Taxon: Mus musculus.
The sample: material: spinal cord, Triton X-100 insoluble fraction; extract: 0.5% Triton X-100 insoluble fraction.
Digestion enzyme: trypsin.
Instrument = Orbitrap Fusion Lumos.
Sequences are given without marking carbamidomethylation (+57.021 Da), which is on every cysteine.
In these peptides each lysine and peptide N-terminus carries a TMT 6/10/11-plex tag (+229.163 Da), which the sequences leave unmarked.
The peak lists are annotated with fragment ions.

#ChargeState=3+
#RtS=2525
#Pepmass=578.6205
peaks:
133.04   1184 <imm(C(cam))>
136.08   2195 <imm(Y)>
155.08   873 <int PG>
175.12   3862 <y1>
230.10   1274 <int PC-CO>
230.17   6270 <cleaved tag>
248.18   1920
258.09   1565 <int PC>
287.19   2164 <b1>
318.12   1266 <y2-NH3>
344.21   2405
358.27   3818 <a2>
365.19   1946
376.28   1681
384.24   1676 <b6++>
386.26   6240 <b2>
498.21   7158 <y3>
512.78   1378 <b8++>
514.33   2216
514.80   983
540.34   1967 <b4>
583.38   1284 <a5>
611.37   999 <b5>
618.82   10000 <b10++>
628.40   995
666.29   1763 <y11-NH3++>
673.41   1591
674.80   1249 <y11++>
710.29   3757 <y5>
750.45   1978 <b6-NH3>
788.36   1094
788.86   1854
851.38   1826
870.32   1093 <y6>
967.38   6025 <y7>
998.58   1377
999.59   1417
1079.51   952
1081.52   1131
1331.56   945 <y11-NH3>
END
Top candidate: GVPGARPCPDYCR (prob. 0.99)
Chemical formula: C70[13C]4H117N22[15N]O21S2
Monoisotopic mass: 1732.8340 Da
Precursor error: +3.2 ppm
Matched intensity: 75%
Stretches of unproven order: P3-G4, P9-D10, Y11-C12